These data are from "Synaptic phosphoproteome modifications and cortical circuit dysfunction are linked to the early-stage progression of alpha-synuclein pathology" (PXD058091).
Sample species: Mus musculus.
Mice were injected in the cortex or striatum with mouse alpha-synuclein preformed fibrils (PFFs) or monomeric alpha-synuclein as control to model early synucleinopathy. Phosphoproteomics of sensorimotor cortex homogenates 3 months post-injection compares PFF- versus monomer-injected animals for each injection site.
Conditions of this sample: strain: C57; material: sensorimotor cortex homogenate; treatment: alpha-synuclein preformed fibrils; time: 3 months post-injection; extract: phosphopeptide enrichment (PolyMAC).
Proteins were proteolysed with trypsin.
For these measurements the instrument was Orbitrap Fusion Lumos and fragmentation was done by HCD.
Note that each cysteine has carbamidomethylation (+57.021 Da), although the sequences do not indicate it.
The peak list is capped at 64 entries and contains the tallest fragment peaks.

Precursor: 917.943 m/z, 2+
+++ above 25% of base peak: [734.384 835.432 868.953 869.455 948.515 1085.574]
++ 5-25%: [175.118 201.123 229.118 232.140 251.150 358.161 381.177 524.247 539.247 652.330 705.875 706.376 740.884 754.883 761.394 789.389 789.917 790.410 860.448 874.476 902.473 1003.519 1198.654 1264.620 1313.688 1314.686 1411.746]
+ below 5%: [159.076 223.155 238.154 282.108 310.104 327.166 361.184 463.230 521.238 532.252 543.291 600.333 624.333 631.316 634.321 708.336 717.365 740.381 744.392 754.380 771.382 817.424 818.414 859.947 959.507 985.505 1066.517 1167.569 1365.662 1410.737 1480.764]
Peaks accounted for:
m/z 175.118: y1 +R
m/z 232.140: y2 +G
m/z 361.184: y3 +E
m/z 524.247: y4 +Y
m/z 734.384: y6 +PI
m/z 835.432: y7 +T
m/z 948.515: y8 +I
m/z 1085.574: y9 +H
m/z 543.291: y9++
m/z 1198.654: y10 +L
m/z 1313.688: y11 +D
m/z 1410.737: y12 +P
m/z 705.875: y12++
m/z 159.076: b2 +SA
m/z 817.424: y7-H2O
m/z 740.381: y13-H3PO4++
m/z 789.917: y14-H3PO4++
m/z 327.166: b4-H3PO4
m/z 539.247: b6-H3PO4
m/z 652.330: b7-H3PO4
m/z 789.389: b8-H3PO4
m/z 902.473: b9-H3PO4
m/z 1003.519: b10-H3PO4
m/z 868.953: precursor-H3PO4++
m/z 201.123: internal-DL-CO
m/z 223.155: internal-LH-CO
m/z 229.118: internal-DL
m/z 251.150: internal-LH
m/z 463.230: internal-PDLH
m/z 740.884: y13-H3PO4++ 13C
m/z 1314.686: y11 13C
m/z 1411.746: y12 13C
Peptide call: SAVS[Phospho]PDLHITPIYEGR 0.99
Calculated monoisotopic mass: 1833.8662 Da; Bonds covered: 12 of 15; From protein: Plakophilin-4 (Pkp4, Q68FH0); Observed mass: 1833.871 Da